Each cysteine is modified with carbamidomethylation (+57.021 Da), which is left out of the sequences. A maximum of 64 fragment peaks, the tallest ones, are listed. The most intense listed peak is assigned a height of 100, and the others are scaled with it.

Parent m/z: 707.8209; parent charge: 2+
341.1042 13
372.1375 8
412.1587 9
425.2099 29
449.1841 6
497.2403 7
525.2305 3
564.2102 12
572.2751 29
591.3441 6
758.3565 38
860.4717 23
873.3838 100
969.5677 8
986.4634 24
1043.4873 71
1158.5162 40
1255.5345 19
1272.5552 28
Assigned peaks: y3+ +DYK = 425.2099, y4+ +F = 572.2751, y5+ +W = 758.3565, y6+ +D = 873.3838, y7+ +I = 986.4634, y8+ +G = 1043.4873, y9+ +D = 1158.5162, y10+ +N = 1272.5552, y10-NH3+ = 1255.5345, b6-NH3+ = 525.2305, int DWF = 449.1841, int DWFD = 564.2102
Hits:
1. AANDGIDWFDYK	0.99
PTMs: none
Calculated monoisotopic mass: 1413.6201 Da
Intensity explained: 84%
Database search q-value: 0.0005
Observed mass: 1413.627 Da
Order not fixed by the main ion series: D10-K12

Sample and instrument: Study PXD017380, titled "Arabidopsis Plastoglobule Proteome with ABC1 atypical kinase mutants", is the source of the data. Derived from Arabidopsis thaliana. Experimental condition: strain: Col-0; time: 2.5 weeks growth; medium: soil, 16 hour photoperiod. The digesting enzyme was trypsin. Note that the instrument was Q Exactive.